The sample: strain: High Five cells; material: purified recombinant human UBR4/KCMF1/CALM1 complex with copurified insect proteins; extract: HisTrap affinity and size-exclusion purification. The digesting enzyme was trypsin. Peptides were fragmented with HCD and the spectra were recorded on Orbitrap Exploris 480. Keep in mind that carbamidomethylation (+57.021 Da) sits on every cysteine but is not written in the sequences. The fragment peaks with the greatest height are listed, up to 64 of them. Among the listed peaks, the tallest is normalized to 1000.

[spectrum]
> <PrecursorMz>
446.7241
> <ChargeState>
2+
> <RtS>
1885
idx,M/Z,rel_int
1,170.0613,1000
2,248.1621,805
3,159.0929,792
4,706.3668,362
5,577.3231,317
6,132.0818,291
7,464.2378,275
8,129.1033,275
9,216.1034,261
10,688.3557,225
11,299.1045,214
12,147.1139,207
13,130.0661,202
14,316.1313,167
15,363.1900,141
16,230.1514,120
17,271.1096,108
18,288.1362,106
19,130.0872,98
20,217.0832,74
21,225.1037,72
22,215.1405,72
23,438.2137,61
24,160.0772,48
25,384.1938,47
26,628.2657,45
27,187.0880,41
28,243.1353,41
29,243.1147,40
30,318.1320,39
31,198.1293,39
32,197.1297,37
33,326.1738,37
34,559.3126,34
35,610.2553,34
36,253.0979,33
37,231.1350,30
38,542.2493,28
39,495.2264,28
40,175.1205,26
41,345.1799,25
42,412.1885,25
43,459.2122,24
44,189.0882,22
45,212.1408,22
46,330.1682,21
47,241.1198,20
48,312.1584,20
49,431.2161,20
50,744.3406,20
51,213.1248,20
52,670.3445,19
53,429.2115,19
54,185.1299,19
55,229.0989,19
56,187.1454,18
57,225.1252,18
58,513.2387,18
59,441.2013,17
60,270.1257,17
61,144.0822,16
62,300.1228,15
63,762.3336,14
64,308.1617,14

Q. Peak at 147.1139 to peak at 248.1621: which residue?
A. Here the gap is 101.0482, a match for threonine (T) with its residue mass of 101.0477.

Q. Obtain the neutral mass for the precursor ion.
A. The expression (m/z − 1.00728) × 2 evaluates to 891.434 Da.

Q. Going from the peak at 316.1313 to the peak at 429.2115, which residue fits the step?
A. The gap comes to 113.0802. The residue that fits is leucine or isoleucine (L/I), residue mass 113.0841.

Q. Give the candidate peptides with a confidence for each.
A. {"WEITDTK": 0.99}

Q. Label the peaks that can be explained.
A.
147.1139: y1
248.1621: y2
363.1900: y3
464.2378: y4
577.3231: y5
706.3668: y6
316.1313: b2
429.2115: b3
129.1033: y1-18
130.0872: y1-17
230.1514: y2-18
231.1350: y2-17
345.1799: y3-18
559.3126: y5-18
688.3557: y6-18
288.1362: a2
438.2137: parent-17(2+)
187.1454: int(IT-28)
189.0882: int(TD-28)
197.1297: int(IT-18)
215.1405: int(IT)
217.0832: int(TD)
225.1252: int(EI-18)
243.1353: int(EI)
300.1228: int(TDT-18)
312.1584: int(ITD-18)
318.1320: int(TDT)
330.1682: int(ITD)
431.2161: int(ITDT)
459.2122: int(EITD)
159.0929: imm. W

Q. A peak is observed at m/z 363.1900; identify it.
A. Assignment for m/z 363.1900: y3, i.e. the last 3 residues (DTK), charge 1+.